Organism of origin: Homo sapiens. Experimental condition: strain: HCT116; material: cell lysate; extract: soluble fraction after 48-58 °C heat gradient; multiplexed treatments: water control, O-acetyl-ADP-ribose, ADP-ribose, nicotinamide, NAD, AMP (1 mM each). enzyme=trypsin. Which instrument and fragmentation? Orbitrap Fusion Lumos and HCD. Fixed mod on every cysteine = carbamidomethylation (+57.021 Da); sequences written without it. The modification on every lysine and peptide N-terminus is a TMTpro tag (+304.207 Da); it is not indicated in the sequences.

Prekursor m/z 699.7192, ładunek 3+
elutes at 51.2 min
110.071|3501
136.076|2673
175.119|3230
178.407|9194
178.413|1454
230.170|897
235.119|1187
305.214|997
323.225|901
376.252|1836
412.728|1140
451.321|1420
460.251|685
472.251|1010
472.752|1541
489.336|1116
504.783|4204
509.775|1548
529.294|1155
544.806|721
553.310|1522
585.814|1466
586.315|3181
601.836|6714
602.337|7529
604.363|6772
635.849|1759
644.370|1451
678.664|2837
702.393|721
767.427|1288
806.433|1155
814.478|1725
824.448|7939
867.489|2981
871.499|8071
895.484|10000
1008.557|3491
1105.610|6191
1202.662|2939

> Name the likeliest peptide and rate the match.
* ALDYGAPPHGGIALGLDR	confident

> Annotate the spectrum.
Imm-H 110.071, Imm-Y 136.076, y1 175.119, internal PH 235.119, cleaved tag 305.214, b1 376.252, y4 460.251, b2 489.336, y10++ 504.783, y11++ 553.310, y12++ 601.836, y12++ iso1 602.337, b3 604.363, y6 644.370, b4 767.427, b5-H2O 806.433, y8 814.478, b5 824.448, a6 867.489, y9 871.499, b6 895.484, y10 1008.557, y11 1105.610, y12 1202.662

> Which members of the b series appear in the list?
b1, b2, b3, b4, b5 and b6.

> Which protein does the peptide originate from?
Aspartate--tRNA ligase, mitochondrial (DARS2, Q6PI48), residues 570 to 587.